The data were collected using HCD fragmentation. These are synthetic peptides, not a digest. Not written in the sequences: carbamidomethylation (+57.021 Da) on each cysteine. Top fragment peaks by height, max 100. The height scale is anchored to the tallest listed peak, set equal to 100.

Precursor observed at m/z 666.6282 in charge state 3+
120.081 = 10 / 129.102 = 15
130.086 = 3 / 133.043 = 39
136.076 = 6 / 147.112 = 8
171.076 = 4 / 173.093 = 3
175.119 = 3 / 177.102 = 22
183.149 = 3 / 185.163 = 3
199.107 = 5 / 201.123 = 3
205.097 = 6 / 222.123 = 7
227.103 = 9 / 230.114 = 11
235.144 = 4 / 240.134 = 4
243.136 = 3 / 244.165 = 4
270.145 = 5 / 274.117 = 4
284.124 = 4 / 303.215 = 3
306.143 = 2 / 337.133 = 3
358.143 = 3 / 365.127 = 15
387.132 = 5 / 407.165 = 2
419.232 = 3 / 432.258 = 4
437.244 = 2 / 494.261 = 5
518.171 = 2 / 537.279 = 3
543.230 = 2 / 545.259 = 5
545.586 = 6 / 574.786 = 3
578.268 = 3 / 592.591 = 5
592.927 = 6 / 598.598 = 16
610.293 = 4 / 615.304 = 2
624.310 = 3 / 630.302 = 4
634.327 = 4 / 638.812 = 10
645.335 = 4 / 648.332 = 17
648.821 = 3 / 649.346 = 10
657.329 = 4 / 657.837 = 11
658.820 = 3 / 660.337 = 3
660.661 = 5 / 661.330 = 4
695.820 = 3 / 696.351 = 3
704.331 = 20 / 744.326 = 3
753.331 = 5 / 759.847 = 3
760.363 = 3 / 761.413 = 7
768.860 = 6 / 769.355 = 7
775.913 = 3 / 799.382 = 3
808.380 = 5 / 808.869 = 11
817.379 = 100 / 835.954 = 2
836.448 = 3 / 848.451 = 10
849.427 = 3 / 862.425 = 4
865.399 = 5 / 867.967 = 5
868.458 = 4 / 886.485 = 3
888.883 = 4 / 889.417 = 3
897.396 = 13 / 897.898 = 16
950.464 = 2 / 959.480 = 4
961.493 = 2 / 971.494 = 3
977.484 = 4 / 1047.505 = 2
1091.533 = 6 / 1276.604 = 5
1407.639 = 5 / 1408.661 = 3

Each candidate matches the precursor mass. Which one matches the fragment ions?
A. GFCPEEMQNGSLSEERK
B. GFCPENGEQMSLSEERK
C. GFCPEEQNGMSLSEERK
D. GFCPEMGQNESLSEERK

(D)

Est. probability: 99%
Fragment assignments:
y1 147.112
y2 303.215
y3 432.258
y5 648.332
y6 761.413
y7 848.451
y8 977.484
y9 1091.533
y10(2+) 610.293
y11 1276.604
y11(2+) 638.812
y12 1407.639
y12(2+) 704.331
y13(2+) 768.860
y14(2+) 817.379
y14(3+) 545.259
y15(2+) 897.396
y15(3+) 598.598
b2 205.097
b3 365.127
y1-H2O 129.102
y1-NH3 130.086
y8-H2O 959.480
y11-NH3(2+) 630.302
y12-NH3(2+) 695.820
y13-H2O(2+) 759.847
y14-H2O(2+) 808.380
y14-NH3(2+) 808.869
y15-NH3(2+) 888.883
a2 177.102
a3 337.133
PE-CO internal 199.107
SL internal 201.123
PE internal 227.103
PEM internal 358.143
CPE internal 387.132
CPEM internal 518.171
immonium F 120.081
immonium C(cam) 133.043
y15(2+) isotope 897.898